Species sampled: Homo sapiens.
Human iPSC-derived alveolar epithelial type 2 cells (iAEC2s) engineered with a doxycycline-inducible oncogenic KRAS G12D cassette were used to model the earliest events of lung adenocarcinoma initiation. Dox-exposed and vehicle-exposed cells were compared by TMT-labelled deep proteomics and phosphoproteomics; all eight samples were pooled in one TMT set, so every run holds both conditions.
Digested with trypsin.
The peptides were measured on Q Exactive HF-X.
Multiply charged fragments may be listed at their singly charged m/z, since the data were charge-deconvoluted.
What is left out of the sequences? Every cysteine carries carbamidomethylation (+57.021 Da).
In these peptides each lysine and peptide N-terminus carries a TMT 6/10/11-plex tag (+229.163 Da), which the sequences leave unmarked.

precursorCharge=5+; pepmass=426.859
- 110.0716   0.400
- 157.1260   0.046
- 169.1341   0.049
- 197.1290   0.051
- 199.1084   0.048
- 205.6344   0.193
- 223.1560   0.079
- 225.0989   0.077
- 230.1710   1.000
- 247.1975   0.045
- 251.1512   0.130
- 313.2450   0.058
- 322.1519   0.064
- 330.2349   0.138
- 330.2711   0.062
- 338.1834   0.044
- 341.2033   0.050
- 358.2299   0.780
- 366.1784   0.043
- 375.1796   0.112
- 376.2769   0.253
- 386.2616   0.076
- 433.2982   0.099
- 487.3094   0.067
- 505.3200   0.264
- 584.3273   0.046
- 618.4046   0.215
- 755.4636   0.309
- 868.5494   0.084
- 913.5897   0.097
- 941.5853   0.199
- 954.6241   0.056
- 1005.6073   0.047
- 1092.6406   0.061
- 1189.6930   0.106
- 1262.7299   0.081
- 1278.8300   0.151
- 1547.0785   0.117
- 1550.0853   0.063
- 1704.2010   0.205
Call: QPEKPSHLHLEK, near certain
Modified residues: only the fixed ones | Elemental formula: C88[13C]12H163N22[15N]3O25 | Theoretical neutral mass: 2129.2566 Da | Explained intensity: 75% | Bond coverage: 10 of 11 | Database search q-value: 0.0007 | Source protein: Rho guanine nucleotide exchange factor 5 (ARHGEF5, Q12774) | Protein positions: 990-1001 | Organism: Homo sapiens | Observed mass: 2129.259 Da
Identified fragments: 110.0716 = imm. H, 223.1560 = internal HL-CO, 225.0989 = internal SH, 230.1710 = cleaved tag, 251.1512 = internal HL, 322.1519 = internal PSH, 330.2349 = a1, 338.1834 = internal SHL, 358.2299 = b1, 376.2769 = y1, 487.3094 = y2-H2O, 505.3200 = y2, 584.3273 = b3, 618.4046 = y3, 755.4636 = y4, 868.5494 = y5, 913.5897 = a4, 941.5853 = b4, 1005.6073 = y6, 1092.6406 = y7, 1189.6930 = y8, 1262.7299 = b7